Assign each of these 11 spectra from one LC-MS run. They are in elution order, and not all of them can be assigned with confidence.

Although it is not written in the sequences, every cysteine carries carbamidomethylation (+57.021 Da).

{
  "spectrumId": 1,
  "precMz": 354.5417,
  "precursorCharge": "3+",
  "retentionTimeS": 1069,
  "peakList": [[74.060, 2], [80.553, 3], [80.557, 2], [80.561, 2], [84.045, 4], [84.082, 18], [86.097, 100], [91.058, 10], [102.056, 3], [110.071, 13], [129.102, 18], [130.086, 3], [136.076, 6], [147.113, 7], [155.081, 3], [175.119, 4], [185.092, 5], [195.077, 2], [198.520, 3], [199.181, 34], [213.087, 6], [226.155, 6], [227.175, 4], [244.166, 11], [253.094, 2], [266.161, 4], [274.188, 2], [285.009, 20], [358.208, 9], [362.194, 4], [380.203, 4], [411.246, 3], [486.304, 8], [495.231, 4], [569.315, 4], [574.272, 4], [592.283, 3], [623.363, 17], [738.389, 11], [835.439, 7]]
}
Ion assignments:
m/z 74.060: y1^2
m/z 84.082: imm. K-NH3
m/z 86.097: imm. L/I
m/z 110.071: imm. H
m/z 129.102: y1-H2O
m/z 130.086: y1-NH3
m/z 147.113: y1
m/z 185.092: internal PD-CO
m/z 199.181: a2
m/z 213.087: internal PD
m/z 226.155: y2-H2O
m/z 227.175: b2
m/z 244.166: y2
m/z 253.094: internal DH
m/z 266.161: internal HK
m/z 358.208: y3
m/z 380.203: internal HKN
m/z 486.304: y4
m/z 495.231: internal DHKN
m/z 592.283: internal PDHKN
m/z 623.363: y5
m/z 738.389: y6
m/z 835.439: y7
Candidate sequences:
#1 LLPDHKNPK: very strong

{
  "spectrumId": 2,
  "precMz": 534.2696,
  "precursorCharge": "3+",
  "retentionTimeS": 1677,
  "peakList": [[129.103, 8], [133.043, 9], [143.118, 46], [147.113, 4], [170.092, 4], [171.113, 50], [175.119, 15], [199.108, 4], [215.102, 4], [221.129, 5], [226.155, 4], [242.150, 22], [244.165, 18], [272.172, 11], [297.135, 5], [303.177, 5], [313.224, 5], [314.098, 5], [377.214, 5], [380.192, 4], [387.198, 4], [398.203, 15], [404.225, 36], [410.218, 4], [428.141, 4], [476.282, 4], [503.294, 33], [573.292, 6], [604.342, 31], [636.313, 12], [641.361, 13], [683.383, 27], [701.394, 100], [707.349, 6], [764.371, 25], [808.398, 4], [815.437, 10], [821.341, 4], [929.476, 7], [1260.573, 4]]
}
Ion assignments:
m/z 143.118: a2
m/z 171.113: b2
m/z 175.119: y1
m/z 199.108: internal PT
m/z 215.102: internal VD
m/z 242.150: b3
m/z 303.177: y2
m/z 387.198: y3-NH3
m/z 404.225: y3
m/z 503.294: y4
m/z 604.342: y5
m/z 683.383: y6-H2O
m/z 701.394: y6
m/z 815.437: y7
m/z 929.476: y8
m/z 1260.573: y11
Candidate sequences:
#1 VAAVDSENNPTVTQR: very strong

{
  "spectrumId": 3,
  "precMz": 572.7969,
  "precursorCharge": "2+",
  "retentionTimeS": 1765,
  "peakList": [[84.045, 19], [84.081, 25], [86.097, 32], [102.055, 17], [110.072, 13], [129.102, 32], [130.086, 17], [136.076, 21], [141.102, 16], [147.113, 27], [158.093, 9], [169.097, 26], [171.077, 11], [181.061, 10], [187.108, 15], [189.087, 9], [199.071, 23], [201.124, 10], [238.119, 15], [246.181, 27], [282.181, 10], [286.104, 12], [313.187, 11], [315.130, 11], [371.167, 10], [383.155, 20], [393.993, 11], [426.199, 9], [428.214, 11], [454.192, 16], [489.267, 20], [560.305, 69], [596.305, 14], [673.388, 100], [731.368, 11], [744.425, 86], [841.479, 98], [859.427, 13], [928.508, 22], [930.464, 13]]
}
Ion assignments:
m/z 84.045: imm. E-H2O
m/z 84.081: imm. K-NH3
m/z 86.097: imm. L/I
m/z 102.055: a1
m/z 129.102: y1-H2O
m/z 130.086: y1-NH3
m/z 141.102: internal PA-CO
m/z 147.113: y1
m/z 169.097: internal PA
m/z 189.087: a2
m/z 199.071: b2-H2O
m/z 246.181: y2
m/z 282.181: internal PAL
m/z 286.104: b3-H2O
m/z 315.130: internal ANE
m/z 383.155: b4-H2O
m/z 428.214: internal LANE
m/z 454.192: b5-H2O
m/z 489.267: y4
m/z 560.305: y5
m/z 596.305: internal PALANE
m/z 673.388: y6
m/z 744.425: y7
m/z 841.479: y8
m/z 928.508: y9
Candidate sequences:
#1 ESSPALANEVK: very strong

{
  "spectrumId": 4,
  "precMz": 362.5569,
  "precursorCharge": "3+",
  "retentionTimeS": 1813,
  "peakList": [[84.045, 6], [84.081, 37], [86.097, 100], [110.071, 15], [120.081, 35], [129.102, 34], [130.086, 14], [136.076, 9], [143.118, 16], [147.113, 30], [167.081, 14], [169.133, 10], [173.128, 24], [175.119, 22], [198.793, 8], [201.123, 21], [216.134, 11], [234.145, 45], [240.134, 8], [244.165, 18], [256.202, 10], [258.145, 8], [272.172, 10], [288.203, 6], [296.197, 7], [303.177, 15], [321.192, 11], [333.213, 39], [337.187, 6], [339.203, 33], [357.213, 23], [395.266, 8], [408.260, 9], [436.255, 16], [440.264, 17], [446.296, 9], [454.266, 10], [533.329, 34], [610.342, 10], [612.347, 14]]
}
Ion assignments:
m/z 84.045: imm. E-H2O
m/z 84.081: imm. K-NH3
m/z 86.097: imm. L/I
m/z 129.102: y1-H2O
m/z 130.086: y1-NH3
m/z 147.113: y1
m/z 173.128: internal SI-CO
m/z 201.123: internal SI
m/z 216.134: y2-H2O
m/z 234.145: y2
m/z 240.134: b2-H2O
m/z 258.145: b2
m/z 296.197: internal VPV
m/z 333.213: y3
m/z 339.203: b3-H2O
m/z 357.213: b3
m/z 436.255: b4-H2O
m/z 446.296: y4
m/z 454.266: b4
m/z 533.329: y5
Candidate sequences:
#1 EKVPVSIVSK: very strong

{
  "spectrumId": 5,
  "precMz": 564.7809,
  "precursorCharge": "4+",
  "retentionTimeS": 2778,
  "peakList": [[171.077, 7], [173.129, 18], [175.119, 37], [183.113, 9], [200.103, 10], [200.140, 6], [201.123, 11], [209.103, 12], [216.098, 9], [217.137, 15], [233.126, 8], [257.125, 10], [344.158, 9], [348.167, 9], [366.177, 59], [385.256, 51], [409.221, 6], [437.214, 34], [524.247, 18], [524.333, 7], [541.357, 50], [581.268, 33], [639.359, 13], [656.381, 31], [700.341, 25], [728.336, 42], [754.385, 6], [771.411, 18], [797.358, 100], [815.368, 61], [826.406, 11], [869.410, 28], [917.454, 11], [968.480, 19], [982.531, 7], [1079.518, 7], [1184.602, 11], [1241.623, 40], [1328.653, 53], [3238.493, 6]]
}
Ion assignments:
m/z 175.119: y1
m/z 200.103: internal AQ
m/z 201.123: a2
m/z 209.103: internal HA
m/z 216.098: internal ASG
m/z 257.125: internal GAQ
m/z 344.158: internal SGAQ
m/z 348.167: b3-H2O
m/z 366.177: b3
m/z 385.256: y3
m/z 409.221: a4
m/z 437.214: b4
m/z 524.247: b5
m/z 524.333: y4-NH3
m/z 541.357: y4
m/z 581.268: b6
m/z 639.359: y5-NH3
m/z 656.381: y5
m/z 700.341: a7
m/z 728.336: b7
m/z 754.385: y6-NH3
m/z 771.411: y6
m/z 797.358: b8-H2O
m/z 815.368: b8
m/z 869.410: y7-NH3
m/z 968.480: y8-NH3
m/z 1184.602: y10
m/z 1241.623: y11
m/z 1328.653: y12
Candidate sequences:
#1 DLHASGFSLSGAQVDDDRPIR: very strong

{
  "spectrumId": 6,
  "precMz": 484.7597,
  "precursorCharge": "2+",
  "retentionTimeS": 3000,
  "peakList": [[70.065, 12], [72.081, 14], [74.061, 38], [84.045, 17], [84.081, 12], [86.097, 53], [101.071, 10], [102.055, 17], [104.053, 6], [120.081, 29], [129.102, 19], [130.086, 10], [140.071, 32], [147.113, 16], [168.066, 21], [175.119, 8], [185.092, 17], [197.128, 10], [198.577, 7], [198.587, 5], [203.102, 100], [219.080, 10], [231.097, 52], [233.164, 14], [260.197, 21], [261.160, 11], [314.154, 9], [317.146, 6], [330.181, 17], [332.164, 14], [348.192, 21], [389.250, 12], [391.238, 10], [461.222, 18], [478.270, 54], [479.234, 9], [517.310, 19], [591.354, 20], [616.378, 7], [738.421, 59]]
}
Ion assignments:
m/z 74.061: a1
m/z 84.045: imm. E-H2O
m/z 84.081: imm. K-NH3
m/z 86.097: imm. L/I
m/z 102.055: imm. E
m/z 104.053: imm. M
m/z 120.081: imm. F
m/z 129.102: y1-H2O
m/z 130.086: y1-NH3
m/z 147.113: y1
m/z 203.102: a2
m/z 219.080: internal SM
m/z 231.097: b2
m/z 233.164: internal FI-CO
m/z 260.197: y2
m/z 261.160: internal FI
m/z 314.154: internal ISM-H2O
m/z 330.181: internal FIS-H2O
m/z 332.164: internal ISM
m/z 348.192: internal FIS
m/z 391.238: y3
m/z 478.270: y4
m/z 479.234: internal FISM
m/z 591.354: y5
m/z 738.421: y6
Candidate sequences:
#1 TEFISMIK: very strong

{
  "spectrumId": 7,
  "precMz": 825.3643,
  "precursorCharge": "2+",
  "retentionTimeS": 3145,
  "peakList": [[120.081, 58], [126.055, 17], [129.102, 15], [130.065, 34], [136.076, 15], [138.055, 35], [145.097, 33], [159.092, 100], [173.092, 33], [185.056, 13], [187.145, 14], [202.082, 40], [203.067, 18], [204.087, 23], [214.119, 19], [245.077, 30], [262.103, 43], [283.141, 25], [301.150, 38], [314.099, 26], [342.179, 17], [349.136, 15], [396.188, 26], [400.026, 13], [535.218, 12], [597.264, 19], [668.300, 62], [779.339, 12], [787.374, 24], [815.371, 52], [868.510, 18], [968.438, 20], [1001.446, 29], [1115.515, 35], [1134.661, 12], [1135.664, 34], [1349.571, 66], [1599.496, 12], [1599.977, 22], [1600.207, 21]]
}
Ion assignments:
m/z 120.081: imm. F
m/z 145.097: a2
m/z 159.092: imm. W
m/z 173.092: b2
m/z 202.082: internal SN
m/z 245.077: y2-NH3
m/z 262.103: y2
m/z 283.141: b3-H2O
m/z 301.150: b3
m/z 349.136: y3
m/z 396.188: internal PPGGS
m/z 535.218: y4
m/z 968.438: b11
m/z 1115.515: b12
m/z 1349.571: y13
Candidate sequences:
#1 TAQPPGGSSNAFWSNE: strong

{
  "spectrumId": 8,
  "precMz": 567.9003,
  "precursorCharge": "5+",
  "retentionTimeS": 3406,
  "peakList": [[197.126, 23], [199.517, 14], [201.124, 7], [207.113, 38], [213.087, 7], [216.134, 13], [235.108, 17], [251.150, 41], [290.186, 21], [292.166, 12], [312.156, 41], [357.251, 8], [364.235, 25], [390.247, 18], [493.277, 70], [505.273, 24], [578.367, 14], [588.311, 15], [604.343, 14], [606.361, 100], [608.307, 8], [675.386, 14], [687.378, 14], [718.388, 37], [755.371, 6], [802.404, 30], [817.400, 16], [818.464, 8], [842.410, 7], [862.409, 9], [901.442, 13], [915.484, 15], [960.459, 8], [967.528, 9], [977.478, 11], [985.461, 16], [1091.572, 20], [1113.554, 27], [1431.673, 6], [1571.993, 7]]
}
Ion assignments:
m/z 197.126: internal PV
m/z 213.087: internal DP
m/z 216.134: internal SK
m/z 251.150: b2
m/z 292.166: internal YK
m/z 312.156: internal PVD
m/z 364.235: b3
m/z 390.247: y3
m/z 493.277: b4
m/z 505.273: y4
m/z 578.367: a5
m/z 604.343: y5
m/z 606.361: b5
m/z 718.388: y6
m/z 960.459: y8-NH3
m/z 977.478: y8
Candidate sequences:
#1 LHLEIPVDPVYKPEDLCVNVDSKR: strong

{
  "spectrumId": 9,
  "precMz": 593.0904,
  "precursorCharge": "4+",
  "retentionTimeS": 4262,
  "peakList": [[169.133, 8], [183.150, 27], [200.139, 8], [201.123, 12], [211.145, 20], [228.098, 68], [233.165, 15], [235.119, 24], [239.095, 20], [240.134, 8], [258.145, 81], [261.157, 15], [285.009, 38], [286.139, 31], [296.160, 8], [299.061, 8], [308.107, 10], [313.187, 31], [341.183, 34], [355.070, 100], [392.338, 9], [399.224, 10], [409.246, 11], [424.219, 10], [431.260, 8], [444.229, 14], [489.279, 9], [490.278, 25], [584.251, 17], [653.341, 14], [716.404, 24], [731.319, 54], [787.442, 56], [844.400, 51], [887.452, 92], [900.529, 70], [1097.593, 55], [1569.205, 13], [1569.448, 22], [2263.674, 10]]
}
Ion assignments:
m/z 444.229: y7^2
m/z 490.278: y4
m/z 653.341: y5
m/z 887.452: y7
m/z 1097.593: y9
Candidate sequences:
#1 SKYPLITGSLVLPIPHYPAFR: weak

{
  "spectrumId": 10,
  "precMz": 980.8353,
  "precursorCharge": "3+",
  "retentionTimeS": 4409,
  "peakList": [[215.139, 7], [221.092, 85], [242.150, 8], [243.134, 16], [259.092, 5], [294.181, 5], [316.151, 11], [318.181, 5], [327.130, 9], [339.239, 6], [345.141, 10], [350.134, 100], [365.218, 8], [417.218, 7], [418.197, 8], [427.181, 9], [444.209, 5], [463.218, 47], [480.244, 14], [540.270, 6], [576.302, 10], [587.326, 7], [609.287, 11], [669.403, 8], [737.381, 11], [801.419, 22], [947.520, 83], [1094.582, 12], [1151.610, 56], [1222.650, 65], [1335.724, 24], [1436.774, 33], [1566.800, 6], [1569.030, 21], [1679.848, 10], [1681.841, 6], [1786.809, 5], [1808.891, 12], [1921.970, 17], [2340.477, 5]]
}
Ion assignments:
m/z 215.139: internal TL
m/z 221.092: b2
m/z 242.150: internal IQ
m/z 243.134: internal EL
m/z 294.181: y2
m/z 316.151: internal SEV
m/z 327.130: internal QSE-H2O
m/z 339.239: internal PIK
m/z 345.141: internal QSE
m/z 350.134: b3
m/z 365.218: y3
m/z 417.218: y7-NH3^2
m/z 444.209: internal QSEV
m/z 463.218: b4
m/z 480.244: y4
m/z 576.302: b5
m/z 609.287: y5
m/z 737.381: y6
m/z 947.520: y8
m/z 1094.582: y9
m/z 1151.610: y10
m/z 1222.650: y11
m/z 1335.724: y12
m/z 1436.774: y13
m/z 1679.848: y15
m/z 1808.891: y16
m/z 1921.970: y17
Candidate sequences:
#1 GYELIQSEVLENETLAGFPIKEDAFK: very strong

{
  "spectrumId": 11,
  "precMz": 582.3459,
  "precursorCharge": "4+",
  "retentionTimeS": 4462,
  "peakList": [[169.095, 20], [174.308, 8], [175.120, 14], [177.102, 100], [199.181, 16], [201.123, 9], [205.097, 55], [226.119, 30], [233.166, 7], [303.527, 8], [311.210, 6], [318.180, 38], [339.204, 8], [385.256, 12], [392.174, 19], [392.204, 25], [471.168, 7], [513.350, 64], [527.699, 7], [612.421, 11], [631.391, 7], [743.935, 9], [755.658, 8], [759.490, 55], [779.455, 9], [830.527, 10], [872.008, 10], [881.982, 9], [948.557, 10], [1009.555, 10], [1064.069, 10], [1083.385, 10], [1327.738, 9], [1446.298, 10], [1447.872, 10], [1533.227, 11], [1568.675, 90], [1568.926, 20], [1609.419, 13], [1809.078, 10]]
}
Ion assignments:
m/z 177.102: a2
m/z 205.097: b2
m/z 226.119: internal GPA
m/z 318.180: b3
m/z 339.204: internal LGPA
m/z 513.350: y4
m/z 612.421: y5
m/z 743.935: y12^2
m/z 759.490: y6
m/z 779.455: y13^2
m/z 830.527: y7
m/z 948.557: y17^2
Candidate sequences:
#1 GFLLGPALALRLNCAFVPIRK: strong

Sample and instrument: Species of origin: Schistosoma mansoni. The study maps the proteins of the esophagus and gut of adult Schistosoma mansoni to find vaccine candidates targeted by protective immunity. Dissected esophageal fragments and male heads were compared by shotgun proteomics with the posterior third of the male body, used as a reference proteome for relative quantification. Recorded for this sample: material: esophageal fragment; time: adult, 45 days after mouse infection. The sample was digested using trypsin.